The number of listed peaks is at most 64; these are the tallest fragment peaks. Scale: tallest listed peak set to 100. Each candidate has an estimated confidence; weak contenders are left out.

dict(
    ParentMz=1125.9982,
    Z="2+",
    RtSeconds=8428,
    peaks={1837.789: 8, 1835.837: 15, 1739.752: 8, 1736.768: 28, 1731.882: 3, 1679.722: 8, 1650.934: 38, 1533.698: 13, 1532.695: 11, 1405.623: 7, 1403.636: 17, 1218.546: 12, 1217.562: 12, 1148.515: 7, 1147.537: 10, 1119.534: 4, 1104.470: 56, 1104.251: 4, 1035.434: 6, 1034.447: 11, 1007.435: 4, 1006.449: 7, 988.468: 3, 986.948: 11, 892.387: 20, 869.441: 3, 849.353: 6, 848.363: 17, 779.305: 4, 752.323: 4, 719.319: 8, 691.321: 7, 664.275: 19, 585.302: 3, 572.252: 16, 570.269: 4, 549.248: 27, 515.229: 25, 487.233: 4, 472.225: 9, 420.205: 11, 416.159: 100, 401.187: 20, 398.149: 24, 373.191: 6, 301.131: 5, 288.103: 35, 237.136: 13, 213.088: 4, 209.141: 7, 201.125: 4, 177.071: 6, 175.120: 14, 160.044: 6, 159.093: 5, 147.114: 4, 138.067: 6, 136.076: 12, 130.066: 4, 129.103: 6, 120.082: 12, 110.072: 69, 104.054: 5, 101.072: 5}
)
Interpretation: DYHVGFEWLPDIDDEGGMR
How sure: 0.99
Modifications: none | Chemical formula: C100H139N25O33S | Mass error: +5.8 ppm | Explained intensity: 70%
Peak assignments:
m/z 104.054: M immonium
m/z 110.072: H immonium
m/z 120.082: F immonium
m/z 136.076: Y immonium
m/z 159.093: W immonium
m/z 175.120: y1
m/z 209.141: int HV-CO
m/z 213.088: int PD
m/z 237.136: int HV
m/z 301.131: int YH
m/z 398.149: b3-H2O
m/z 416.159: b3
m/z 420.205: y4
m/z 487.233: a4
m/z 515.229: b4
m/z 549.248: y5
m/z 572.252: b5
m/z 664.275: y6
m/z 691.321: a6
m/z 719.319: b6
m/z 779.305: y7
m/z 848.363: b7
m/z 892.387: y8
m/z 986.948: y17++
m/z 1006.449: a8
m/z 1034.447: b8
m/z 1104.470: y10
m/z 1119.534: a9
m/z 1147.537: b9
m/z 1217.562: y11
m/z 1403.636: y12
m/z 1736.768: y15
m/z 1835.837: y16

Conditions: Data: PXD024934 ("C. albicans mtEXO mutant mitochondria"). Species: Candida albicans. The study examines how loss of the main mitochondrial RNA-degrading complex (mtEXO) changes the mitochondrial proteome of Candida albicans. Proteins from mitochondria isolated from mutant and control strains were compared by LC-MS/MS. Sample conditions: material: isolated mitochondria; extract: FASP trypsin digest. Proteins were proteolysed with trypsin. Instrument = LTQ Orbitrap Elite; fragmentation = HCD.